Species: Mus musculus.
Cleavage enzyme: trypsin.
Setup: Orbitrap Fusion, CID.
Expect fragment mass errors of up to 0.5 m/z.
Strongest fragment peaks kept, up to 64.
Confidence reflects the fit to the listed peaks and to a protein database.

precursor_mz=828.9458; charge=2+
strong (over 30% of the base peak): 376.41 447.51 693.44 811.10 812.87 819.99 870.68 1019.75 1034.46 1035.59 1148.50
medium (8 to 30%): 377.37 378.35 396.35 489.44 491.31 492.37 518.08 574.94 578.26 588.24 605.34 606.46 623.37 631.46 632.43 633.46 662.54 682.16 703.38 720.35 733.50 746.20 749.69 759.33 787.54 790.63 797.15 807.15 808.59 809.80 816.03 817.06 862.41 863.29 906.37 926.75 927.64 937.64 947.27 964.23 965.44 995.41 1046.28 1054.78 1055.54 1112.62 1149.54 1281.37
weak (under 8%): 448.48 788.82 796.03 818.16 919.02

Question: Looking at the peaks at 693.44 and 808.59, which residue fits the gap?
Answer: Gap of 115.15 observed, consistent with residue mass 115.03 for aspartate (D).

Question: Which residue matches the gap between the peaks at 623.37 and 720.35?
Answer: The separation is 96.98, consistent with proline (P) at residue mass 97.05.

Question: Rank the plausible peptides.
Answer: FFTINPEDGFIK[TMT6plex] 99%

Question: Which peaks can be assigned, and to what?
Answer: 376.41 is y1+; 377.37 is y1+ isotope; 378.35 is b3-H2O+; 396.35 is b3+; 489.44 is y2+; 491.31 is b4-H2O+; 518.08 is y7++; 574.94 is y8++; 605.34 is b5-H2O+; 623.37 is b5+; 631.46 is y9++; 682.16 is y10++; 693.44 is y4+; 703.38 is b6-NH3+; 720.35 is b6+; 808.59 is y5+; 819.99 is parent-H2O++; 937.64 is y6+; 1034.46 is y7+; 1035.59 is y7+ isotope; 1148.50 is y8+; 1149.54 is y8+ isotope

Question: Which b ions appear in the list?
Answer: b3, b5 and b6.

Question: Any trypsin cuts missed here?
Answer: None present.

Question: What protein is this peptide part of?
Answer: Cadherin-11 (Cdh11, P55288), residues 430 to 441.